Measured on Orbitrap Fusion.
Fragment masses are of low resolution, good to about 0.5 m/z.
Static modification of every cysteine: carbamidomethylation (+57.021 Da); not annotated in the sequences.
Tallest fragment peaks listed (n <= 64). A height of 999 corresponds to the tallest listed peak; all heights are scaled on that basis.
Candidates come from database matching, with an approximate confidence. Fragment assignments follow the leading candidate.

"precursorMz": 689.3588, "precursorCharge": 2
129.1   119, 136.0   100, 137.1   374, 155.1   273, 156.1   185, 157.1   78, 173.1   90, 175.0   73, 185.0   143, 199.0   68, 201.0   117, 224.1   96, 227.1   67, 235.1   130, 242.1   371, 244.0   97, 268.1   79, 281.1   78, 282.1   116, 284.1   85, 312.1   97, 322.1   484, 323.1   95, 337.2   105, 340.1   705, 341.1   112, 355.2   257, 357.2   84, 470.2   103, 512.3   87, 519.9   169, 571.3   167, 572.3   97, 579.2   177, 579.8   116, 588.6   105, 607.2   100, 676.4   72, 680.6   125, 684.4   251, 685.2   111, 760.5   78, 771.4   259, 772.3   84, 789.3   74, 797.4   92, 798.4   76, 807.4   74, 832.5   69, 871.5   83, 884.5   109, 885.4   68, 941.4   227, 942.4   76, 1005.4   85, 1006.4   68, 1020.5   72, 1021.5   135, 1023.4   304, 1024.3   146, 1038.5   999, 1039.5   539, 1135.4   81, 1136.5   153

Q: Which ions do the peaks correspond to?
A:
y1: 155.1
y2: 242.1
y3: 355.2
y4: 470.2
y5: 571.3
y6: 684.4
y7: 771.4
y8: 884.5
y9: 941.4
y10: 1038.5
y10 2+: 519.9
b3: 340.1
b6: 607.2
b8: 807.4
b10: 1023.4
b10 2+: 512.3
b11: 1136.5
y1-H2O: 137.1
y2-H2O: 224.1
y3-H2O: 337.2
y10-H2O: 1020.5
y10-NH3: 1021.5
b2-H2O: 185.0
b3-H2O: 322.1
b7-H2O: 676.4
b8-H2O: 789.3
b10-H2O: 1005.4
a2: 175.0
a3: 312.1
a6 or y11-H2O 2+: 579.2
parent-H2O 2+: 680.6
y6 isotope: 685.2
y7 isotope: 772.3
y8 isotope: 885.4
y9 isotope: 942.4
b10 isotope: 1024.3
y10 isotope: 1039.5

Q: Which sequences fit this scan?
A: SDHPGISITDLSK(+8)
Certainty: 0.99

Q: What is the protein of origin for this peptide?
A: FACT complex subunit SSRP1 (SSRP1, Q08945), residues 567 to 579.

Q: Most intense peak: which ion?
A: m/z 1038.5 is due to y10, that is, the last 10 residues (PGISITDLSK), charge 1+.